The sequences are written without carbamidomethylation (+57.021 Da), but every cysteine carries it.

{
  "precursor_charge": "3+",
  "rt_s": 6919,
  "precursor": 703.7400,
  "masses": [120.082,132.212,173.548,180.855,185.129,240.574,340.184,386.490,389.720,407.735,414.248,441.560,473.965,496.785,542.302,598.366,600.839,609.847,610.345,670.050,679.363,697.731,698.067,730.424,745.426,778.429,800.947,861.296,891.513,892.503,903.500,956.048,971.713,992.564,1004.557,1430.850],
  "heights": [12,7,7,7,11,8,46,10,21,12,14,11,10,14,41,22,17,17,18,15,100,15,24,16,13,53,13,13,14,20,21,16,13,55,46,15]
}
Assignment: RQTLVFSATLTLVHQAPAR 99%
Modified residues: none
Precursor error: +6.0 ppm
Bonds covered: 10 of 18
Species: Homo sapiens
Order not shown by the fragments: R1-V5, S7-A8, A16-R19
Fragment matches: y4 at 414.248, y5 at 542.302, y6 at 679.363, y6++ at 340.184, y7 at 778.429, y7++ at 389.720, y8 at 891.513, y9 at 992.564, y9++ at 496.785, b5 at 598.366, b6 at 745.426, b8 at 903.500, b9 at 1004.557, b11++ at 609.847, b13 at 1430.850, b7-H2O++ at 407.735, b11-H2O++ at 600.839, precursor-H2O+++ at 697.731, precursor-NH3+++ at 698.067, F immonium at 120.082, b11++ iso1 at 610.345

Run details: Organism(s): Homo sapiens. Sample details: run type: fraction series; strain: HEK293; material: cells; dose: 250 µg peptide; fraction: 06. Peptides were produced with trypsin as the protease. Fragmentation | HCD.